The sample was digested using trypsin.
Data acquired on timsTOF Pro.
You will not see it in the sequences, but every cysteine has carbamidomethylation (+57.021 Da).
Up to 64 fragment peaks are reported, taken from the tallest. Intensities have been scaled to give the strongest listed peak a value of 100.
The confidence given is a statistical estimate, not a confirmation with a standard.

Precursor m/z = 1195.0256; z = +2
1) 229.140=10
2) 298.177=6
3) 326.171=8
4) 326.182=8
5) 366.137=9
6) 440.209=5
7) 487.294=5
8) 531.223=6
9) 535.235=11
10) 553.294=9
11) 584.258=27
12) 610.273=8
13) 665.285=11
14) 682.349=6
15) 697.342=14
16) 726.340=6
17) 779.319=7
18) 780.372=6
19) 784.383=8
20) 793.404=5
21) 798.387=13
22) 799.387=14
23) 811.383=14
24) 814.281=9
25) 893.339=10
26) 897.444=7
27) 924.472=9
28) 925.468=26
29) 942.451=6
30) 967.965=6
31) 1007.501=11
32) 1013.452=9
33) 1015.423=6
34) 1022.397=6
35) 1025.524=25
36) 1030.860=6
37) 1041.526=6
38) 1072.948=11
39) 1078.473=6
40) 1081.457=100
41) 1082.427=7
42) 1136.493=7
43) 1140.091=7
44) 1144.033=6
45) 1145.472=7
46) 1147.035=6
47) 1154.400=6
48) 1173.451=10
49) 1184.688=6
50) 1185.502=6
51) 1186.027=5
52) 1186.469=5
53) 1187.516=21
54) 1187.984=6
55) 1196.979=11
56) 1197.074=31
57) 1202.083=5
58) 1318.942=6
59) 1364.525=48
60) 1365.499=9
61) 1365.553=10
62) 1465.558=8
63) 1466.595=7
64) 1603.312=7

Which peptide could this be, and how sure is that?
VQPDIEELTPNMEDNEDADSK [0.99]

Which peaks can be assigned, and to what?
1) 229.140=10 unknown
2) 298.177=6 unknown
3) 326.171=8 internal PDI
4) 326.182=8 unknown
5) 366.137=9 unknown
6) 440.209=5 b4
7) 487.294=5 unknown
8) 531.223=6 unknown
9) 535.235=11 y5
10) 553.294=9 b5
11) 584.258=27 internal PDIEE
12) 610.273=8 unknown
13) 665.285=11 unknown
14) 682.349=6 b6
15) 697.342=14 internal PDIEEL
16) 726.340=6 unknown
17) 779.319=7 unknown
18) 780.372=6 unknown
19) 784.383=8 unknown
20) 793.404=5 unknown
21) 798.387=13 unknown
22) 799.387=14 unknown
23) 811.383=14 b7
24) 814.281=9 unknown
25) 893.339=10 y8
26) 897.444=7 unknown
27) 924.472=9 b8
28) 925.468=26 unknown
29) 942.451=6 unknown
30) 967.965=6 unknown
31) 1007.501=11 b9-H2O
32) 1013.452=9 unknown
33) 1015.423=6 unknown
34) 1022.397=6 y9
35) 1025.524=25 b9
36) 1030.860=6 unknown
37) 1041.526=6 unknown
38) 1072.948=11 y19-NH3++
39) 1078.473=6 unknown
40) 1081.457=100 y19++
41) 1082.427=7 unknown
42) 1136.493=7 y20-H2O++
43) 1140.091=7 unknown
44) 1144.033=6 unknown
45) 1145.472=7 y20++
46) 1147.035=6 unknown
47) 1154.400=6 unknown
48) 1173.451=10 unknown
49) 1184.688=6 unknown
50) 1185.502=6 unknown
51) 1186.027=5 parent-H2O++
52) 1186.469=5 unknown
53) 1187.516=21 unknown
54) 1187.984=6 unknown
55) 1196.979=11 unknown
56) 1197.074=31 unknown
57) 1202.083=5 unknown
58) 1318.942=6 unknown
59) 1364.525=48 y12
60) 1365.499=9 unknown
61) 1365.553=10 unknown
62) 1465.558=8 y13
63) 1466.595=7 unknown
64) 1603.312=7 unknown

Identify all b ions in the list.
b4, b5, b6, b7, b8 and b9.

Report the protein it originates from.
C2 domain-containing protein (EDS130_LOCUS501, A0A813MHC3, Adineta ricciae), residues 179 to 199 (not unique: other genes encoding it, 2).

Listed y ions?
y5, y8, y9, y12, y13, y19 and y20.

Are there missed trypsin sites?
No missed sites.